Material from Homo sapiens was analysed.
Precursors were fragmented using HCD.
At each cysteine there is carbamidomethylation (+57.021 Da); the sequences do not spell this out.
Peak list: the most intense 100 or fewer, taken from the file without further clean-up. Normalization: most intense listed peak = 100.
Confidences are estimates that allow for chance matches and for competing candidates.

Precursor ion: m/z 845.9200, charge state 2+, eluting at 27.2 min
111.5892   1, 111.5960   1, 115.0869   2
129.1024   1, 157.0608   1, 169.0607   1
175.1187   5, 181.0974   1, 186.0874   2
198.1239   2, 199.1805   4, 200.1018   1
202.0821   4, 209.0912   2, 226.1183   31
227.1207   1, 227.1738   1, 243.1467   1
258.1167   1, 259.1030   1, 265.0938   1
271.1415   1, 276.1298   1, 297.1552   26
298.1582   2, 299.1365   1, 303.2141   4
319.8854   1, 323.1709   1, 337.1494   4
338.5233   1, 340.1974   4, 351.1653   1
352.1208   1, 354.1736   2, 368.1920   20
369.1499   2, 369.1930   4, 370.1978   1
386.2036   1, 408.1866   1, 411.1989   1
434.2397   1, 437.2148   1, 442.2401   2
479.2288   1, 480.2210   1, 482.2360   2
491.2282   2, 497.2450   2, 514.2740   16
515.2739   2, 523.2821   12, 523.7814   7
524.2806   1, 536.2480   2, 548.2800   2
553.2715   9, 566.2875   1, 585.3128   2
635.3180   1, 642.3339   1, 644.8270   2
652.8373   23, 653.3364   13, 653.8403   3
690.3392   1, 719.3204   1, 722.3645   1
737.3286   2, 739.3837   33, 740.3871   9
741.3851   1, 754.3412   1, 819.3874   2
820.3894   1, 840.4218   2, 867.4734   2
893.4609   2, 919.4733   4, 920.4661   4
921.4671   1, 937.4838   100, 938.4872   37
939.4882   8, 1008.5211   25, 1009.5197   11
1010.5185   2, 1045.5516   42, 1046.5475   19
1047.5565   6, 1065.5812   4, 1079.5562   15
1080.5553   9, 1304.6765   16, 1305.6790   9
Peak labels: 937.48: y9+; 938.49: y9+ isotope; 739.38: y7+; 226.12: QP internal; 297.16: PQA internal; 1008.52: y10+; 652.84: y13++; 368.19: PQAA internal; 514.27: y4+; 1304.68: y13+; 1079.56: y11+; 653.34: y13++ isotope; 1009.52: y10+ isotope; 740.39: y7+ isotope; 1080.56: y11+ isotope; 1305.68: y13+ isotope; 939.49: y9+ 2nd isotope; 175.12: y1+; 369.19: PQAA internal isotope; 202.08: b2+; 920.47: y9-NH3+; 919.47: y9-H2O+; 653.84: y13++ 2nd isotope; 515.27: y4+ isotope; 497.25: y4-NH3+; 186.09: GQ internal; 198.12: QP-CO internal; 585.31: y5+; 354.17: QPQ internal; 1010.52: y10+ 2nd isotope; 369.15: b4-H2O+; 298.16: PQA internal isotope; 259.10: b3+; 642.33: y6+; 754.34: b8+; 370.20: PQAA internal 2nd isotope; 921.47: y9-NH3+ isotope; 227.12: QP internal isotope; 722.36: y7-NH3+; 741.39: y7+ 2nd isotope; 411.20: GQPQ internal; 271.14: QAA internal; 323.17: PGAP internal; 200.10: QA internal
Candidate peptides:
  SNGQPQAAPTPGAPQNR 90%
Calculated mass: 1689.8183 Da; Explained intensity: 73%; Bonds covered: 11 of 16; Source protein: Splicing factor YJU2 (YJU2, Q9BW85); Species: Homo sapiens; Stretches of unproven order: S1-N2, P5-Q6, P9-T10, P14-N16